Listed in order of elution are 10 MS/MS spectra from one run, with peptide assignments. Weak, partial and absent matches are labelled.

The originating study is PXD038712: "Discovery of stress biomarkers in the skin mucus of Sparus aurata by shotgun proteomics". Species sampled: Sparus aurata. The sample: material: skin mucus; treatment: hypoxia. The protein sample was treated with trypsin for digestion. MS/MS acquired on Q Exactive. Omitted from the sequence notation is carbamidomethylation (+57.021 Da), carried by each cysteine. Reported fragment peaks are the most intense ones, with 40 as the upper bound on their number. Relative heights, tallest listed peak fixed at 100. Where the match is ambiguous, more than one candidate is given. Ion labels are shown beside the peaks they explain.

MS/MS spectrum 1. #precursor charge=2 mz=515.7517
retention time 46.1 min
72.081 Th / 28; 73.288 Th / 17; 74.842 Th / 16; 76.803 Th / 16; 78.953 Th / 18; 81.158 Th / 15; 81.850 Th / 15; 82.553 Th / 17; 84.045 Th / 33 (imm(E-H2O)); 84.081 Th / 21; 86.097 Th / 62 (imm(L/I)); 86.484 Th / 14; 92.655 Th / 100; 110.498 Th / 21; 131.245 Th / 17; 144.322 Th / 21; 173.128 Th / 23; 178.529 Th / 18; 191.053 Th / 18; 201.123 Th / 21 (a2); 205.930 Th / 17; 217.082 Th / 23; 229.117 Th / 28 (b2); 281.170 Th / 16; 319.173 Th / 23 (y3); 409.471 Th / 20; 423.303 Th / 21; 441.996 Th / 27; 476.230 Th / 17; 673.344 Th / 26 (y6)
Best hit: LDEPAWSGR
Confidence in the match: high
Molecular formula: C45H67N13O15; Intensity explained: 26%; Cleavages seen: 3 of 8; Residues the ladder does not order: L1-D2, P4-W6, S7-R9

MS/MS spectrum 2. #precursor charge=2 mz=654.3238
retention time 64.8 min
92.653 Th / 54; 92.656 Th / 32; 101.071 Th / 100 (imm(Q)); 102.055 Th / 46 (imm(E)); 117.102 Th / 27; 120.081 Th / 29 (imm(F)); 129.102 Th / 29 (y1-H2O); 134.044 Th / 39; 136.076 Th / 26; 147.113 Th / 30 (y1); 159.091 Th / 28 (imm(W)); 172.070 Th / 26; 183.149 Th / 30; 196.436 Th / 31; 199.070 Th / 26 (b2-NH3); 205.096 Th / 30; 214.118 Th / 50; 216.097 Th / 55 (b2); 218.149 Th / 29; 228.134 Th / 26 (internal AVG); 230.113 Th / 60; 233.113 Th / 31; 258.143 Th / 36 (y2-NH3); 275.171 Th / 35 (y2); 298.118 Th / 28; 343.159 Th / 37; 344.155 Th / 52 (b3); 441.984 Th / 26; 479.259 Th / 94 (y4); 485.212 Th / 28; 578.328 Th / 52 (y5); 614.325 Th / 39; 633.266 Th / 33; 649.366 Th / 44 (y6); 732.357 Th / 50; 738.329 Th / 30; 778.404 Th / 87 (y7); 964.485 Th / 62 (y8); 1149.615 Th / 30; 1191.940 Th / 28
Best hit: TNQWEAVGFQK
Confidence in the match: very high
Molecular formula: C59H86N16O18; Intensity explained: 51%; Cleavages seen: 8 of 10; Residues the ladder does not order: T1-N2, G8-F9

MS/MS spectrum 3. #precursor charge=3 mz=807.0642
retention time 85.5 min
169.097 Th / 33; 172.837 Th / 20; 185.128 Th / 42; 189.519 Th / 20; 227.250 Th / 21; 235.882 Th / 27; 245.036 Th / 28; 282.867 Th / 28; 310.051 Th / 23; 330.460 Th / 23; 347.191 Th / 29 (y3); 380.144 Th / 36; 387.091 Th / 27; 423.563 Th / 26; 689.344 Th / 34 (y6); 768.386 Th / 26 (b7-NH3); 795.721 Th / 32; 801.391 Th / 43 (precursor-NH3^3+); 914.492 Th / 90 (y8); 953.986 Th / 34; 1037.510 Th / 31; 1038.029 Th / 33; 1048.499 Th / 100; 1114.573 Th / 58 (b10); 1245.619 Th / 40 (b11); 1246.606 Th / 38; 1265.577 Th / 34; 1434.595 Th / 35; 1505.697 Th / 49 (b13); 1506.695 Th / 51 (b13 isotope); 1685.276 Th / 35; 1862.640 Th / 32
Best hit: EASDLLRSELMMEPKQVDAEK
Confidence in the match: high
Molecular formula: C101H171N27O37S2; Intensity explained: 36%; Cleavages seen: 5 of 20; Residues the ladder does not order: E1-L10, M12-E13, P14-K15, Q16-D18, A19-K21

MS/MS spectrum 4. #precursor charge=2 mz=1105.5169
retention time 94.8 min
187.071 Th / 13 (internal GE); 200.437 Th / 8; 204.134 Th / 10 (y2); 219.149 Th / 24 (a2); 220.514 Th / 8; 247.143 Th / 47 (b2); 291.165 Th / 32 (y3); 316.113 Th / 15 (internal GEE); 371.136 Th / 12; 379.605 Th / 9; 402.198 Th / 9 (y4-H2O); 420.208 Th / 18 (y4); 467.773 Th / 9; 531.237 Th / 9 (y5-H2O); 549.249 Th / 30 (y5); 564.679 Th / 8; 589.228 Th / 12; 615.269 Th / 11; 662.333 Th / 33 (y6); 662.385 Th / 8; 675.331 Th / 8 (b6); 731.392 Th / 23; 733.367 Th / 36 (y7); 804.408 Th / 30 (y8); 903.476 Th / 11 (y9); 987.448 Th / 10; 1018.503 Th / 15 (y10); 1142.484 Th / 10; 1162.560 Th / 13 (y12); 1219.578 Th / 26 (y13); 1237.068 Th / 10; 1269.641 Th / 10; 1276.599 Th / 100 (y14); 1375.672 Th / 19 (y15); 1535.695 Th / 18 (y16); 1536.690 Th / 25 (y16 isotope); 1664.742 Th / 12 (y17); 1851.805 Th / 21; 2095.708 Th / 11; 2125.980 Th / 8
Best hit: VFIGEECVGGGSDVAALEESGK
Confidence in the match: very high
Molecular formula: C93H148N24O36S; Intensity explained: 75%; Cleavages seen: 16 of 21; Residues the ladder does not order: V1-F2, I3-E5, G11-S12, G21-K22

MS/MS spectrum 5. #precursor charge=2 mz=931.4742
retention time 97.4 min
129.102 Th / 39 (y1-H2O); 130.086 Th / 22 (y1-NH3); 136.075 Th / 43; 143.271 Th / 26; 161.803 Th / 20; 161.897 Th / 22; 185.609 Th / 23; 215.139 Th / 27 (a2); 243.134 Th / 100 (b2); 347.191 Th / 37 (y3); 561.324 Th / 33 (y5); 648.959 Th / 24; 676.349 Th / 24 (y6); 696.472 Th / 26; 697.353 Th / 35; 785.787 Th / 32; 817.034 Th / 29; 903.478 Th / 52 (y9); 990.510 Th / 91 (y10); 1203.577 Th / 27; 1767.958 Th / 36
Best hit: LEVSDNTISGGLDTLAEK
Confidence in the match: high
Molecular formula: C78H132N20O32; Intensity explained: 55%; Cleavages seen: 6 of 17; Residues the ladder does not order: L1-E2, V3-I8, G10-L12, T14-L15, A16-K18

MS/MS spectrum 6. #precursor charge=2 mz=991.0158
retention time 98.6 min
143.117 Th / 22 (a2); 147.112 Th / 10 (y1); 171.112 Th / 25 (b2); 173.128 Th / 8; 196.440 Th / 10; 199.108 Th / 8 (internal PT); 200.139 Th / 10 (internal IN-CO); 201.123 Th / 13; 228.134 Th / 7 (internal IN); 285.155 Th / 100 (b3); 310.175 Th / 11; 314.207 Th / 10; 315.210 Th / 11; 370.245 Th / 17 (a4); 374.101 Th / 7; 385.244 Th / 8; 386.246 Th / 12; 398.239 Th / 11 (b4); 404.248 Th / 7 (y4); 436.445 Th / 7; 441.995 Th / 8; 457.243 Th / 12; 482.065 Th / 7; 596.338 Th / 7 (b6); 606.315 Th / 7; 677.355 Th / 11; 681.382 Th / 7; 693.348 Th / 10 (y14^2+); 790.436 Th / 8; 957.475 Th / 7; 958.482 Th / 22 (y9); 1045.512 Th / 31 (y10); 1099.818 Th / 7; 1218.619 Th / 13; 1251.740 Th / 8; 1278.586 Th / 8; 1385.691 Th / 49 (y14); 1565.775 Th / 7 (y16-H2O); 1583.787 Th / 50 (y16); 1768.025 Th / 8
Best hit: GINLPTPSGVSPNDLDASVK
Confidence in the match: high
Molecular formula: C85H141N23O31; Intensity explained: 65%; Cleavages seen: 8 of 19; Residues the ladder does not order: G1-I2, P5-T6, P7-V10, P12-D16, A17-V19

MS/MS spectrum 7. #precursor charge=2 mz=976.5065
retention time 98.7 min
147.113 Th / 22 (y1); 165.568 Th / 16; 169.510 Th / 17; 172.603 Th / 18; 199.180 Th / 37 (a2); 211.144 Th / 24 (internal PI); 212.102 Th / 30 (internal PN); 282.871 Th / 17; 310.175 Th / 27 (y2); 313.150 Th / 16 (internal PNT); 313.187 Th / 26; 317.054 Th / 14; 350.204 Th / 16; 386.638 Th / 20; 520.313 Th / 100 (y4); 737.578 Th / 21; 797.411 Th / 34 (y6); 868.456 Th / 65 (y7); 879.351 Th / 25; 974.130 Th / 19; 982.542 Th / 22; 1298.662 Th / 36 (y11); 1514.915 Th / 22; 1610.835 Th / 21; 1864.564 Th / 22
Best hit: LLDPNTSTEIANYPIYK
Confidence in the match: high
Molecular formula: C89H138N20O29; Intensity explained: 57%; Cleavages seen: 6 of 16; Residues the ladder does not order: L1-T6, S7-I10, N12-Y13, P14-I15

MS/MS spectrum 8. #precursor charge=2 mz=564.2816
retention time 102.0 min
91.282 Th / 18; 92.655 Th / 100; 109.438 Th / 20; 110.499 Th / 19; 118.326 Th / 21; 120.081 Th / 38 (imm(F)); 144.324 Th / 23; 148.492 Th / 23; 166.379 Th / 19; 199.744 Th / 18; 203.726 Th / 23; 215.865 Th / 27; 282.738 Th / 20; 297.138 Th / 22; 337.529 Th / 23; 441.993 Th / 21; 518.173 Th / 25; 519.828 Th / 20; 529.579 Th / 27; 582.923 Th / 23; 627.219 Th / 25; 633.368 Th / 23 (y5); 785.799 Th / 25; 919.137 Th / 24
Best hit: FDTMPFTLR
Confidence in the match: low

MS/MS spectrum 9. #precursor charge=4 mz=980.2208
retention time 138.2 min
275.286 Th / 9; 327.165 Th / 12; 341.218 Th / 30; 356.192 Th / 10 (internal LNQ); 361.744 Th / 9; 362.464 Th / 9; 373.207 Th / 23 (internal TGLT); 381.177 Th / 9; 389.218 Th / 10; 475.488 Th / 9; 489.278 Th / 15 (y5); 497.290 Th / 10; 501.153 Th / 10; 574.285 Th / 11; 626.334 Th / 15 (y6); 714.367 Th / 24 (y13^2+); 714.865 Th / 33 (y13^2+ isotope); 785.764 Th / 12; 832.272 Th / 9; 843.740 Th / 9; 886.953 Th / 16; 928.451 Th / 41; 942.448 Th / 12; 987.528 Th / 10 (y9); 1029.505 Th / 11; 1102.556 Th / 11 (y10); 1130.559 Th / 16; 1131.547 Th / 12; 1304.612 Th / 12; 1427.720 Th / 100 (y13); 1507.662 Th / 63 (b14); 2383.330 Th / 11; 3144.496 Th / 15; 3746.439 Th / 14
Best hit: SMSCPSTGLTEENLNQIGQVASSVPVEDFTIHGGLSR
Confidence in the match: low

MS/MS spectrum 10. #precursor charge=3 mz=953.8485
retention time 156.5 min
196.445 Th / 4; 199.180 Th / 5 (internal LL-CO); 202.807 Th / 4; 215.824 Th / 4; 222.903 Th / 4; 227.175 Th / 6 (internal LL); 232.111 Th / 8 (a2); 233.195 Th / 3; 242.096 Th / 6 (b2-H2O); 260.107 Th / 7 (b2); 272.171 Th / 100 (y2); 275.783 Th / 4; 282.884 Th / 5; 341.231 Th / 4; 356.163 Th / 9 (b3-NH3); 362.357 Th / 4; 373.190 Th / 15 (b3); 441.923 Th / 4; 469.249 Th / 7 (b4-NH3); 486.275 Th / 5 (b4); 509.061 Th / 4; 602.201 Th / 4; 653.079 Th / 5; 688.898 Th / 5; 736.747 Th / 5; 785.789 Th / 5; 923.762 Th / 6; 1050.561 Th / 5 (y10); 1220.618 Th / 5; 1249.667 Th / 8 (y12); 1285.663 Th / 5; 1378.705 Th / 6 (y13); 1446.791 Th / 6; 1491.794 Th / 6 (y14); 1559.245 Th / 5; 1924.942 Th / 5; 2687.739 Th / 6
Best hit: QMLLLEDIADLLLEAQAATGHIIDPR
Confidence in the match: high
Molecular formula: C126H211N33O40S; Intensity explained: 65%; Cleavages seen: 8 of 25; Residues the ladder does not order: Q1-M2, L5-L12, A15-Q16, A17-D24, P25-R26